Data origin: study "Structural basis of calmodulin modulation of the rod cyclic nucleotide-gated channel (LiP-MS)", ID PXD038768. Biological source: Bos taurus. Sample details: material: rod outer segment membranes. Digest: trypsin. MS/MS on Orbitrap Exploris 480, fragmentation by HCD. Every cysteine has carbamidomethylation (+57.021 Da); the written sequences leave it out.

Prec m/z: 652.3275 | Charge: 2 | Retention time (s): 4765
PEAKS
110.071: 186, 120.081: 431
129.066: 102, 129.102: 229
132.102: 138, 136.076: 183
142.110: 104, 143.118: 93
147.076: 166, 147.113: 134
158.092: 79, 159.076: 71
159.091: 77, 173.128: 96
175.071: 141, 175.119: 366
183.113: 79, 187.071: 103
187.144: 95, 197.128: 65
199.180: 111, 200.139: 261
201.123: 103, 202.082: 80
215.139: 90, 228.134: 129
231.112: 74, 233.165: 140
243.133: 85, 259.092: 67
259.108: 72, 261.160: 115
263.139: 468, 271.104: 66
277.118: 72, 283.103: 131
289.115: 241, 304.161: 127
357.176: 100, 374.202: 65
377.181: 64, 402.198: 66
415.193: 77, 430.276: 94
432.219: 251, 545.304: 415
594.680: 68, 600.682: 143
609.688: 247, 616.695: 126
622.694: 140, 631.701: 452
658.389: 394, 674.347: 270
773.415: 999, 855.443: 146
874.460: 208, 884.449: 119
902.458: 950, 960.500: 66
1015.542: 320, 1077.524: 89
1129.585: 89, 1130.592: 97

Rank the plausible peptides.
SSNLEDLIQER, confident

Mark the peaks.
y6 773.415; y7 902.458; y4 545.304; y5 658.389; y1 175.119; y8 1015.542; internal NL-CO 200.139; y3 432.219; b3 289.115; a2 147.076; b2 175.071; internal NL 228.134; y2 304.161; y7-H2O 884.449; internal NLE 357.176; y9 13C 1130.592; internal LE-CO 215.139; y9 1129.585; internal LE 243.133; internal SN 202.082; y1-NH3 158.092; y3-NH3 415.193; b4 402.198; b3-H2O 271.104; a4 374.202

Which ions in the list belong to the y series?
y1, y2, y3, y4, y5, y6, y7, y8 and y9.